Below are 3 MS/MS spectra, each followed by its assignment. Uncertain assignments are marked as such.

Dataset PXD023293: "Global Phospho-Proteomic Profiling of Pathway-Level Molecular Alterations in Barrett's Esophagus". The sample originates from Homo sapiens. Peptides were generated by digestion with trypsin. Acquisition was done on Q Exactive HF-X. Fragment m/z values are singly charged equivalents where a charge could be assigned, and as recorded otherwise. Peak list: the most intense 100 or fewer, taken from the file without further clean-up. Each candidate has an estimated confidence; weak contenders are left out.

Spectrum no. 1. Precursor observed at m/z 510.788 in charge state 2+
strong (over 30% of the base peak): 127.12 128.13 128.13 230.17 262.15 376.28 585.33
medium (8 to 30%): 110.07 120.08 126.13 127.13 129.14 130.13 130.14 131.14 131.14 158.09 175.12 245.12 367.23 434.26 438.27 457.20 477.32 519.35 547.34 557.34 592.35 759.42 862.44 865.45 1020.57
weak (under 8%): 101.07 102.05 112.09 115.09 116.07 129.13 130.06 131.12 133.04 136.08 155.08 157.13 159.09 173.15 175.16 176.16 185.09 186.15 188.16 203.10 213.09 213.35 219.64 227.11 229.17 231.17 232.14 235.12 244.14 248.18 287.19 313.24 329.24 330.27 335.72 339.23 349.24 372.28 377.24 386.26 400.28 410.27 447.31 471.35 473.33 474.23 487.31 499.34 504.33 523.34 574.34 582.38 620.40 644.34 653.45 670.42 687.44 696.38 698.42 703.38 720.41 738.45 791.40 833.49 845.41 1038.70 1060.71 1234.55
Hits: no confident match

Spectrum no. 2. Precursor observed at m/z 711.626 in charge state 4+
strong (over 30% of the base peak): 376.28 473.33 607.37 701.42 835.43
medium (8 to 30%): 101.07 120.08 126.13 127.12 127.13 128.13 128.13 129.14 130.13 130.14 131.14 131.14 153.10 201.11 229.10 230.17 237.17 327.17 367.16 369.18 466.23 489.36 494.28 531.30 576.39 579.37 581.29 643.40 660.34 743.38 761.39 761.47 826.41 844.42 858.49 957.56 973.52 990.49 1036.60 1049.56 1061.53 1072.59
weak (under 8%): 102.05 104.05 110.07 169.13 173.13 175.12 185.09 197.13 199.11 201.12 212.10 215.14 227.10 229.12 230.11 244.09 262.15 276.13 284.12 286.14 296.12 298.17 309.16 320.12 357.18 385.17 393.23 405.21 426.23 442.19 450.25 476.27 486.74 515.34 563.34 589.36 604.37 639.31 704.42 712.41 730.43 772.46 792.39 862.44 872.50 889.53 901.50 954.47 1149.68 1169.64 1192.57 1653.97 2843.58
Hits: unidentified

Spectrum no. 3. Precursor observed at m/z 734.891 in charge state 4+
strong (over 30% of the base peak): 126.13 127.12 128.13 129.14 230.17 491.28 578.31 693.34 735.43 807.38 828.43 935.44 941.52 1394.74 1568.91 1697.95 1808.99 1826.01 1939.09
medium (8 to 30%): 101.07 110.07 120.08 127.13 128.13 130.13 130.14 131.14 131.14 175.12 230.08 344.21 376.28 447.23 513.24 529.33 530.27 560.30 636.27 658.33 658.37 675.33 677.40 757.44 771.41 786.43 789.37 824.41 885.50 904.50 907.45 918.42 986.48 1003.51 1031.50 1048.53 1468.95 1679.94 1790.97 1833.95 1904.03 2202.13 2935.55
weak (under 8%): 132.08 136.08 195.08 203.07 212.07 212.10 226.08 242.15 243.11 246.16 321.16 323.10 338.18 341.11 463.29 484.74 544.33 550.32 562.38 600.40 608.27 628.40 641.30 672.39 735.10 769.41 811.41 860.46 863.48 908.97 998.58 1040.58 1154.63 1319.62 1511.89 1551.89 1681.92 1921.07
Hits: unidentified